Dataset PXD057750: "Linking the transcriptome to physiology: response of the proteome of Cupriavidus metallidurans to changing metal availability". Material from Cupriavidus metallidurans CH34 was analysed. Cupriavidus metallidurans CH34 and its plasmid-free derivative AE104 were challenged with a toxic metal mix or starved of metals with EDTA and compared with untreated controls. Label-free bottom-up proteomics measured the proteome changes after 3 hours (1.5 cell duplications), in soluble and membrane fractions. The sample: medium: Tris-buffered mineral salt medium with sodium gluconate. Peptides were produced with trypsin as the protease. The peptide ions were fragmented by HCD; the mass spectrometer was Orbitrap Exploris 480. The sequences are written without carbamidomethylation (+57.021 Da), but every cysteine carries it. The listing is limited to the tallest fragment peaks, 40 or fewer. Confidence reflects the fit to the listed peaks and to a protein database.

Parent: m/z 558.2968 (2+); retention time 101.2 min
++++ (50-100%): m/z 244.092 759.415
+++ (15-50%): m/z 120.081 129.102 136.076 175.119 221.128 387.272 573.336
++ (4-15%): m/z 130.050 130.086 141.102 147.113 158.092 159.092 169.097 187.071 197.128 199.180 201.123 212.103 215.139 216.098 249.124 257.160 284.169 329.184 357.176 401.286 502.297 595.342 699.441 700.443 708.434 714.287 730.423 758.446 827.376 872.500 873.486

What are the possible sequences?
GGEIWADLVR [99%]

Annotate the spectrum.
158.09  y1-17
159.09  imm(W)
175.12  y1
187.07  int. GE
216.10  a3
244.09  b3
257.16  y2-17
329.18  a4
357.18  b4
387.27  y3
502.30  y4
573.34  y5
759.42  y6
872.50  y7

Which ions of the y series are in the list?
y1, y3, y4, y5, y6 and y7.

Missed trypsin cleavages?
No site was missed.

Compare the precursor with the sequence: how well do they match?
Error +1.7 ppm vs. calculated m/z 558.2958.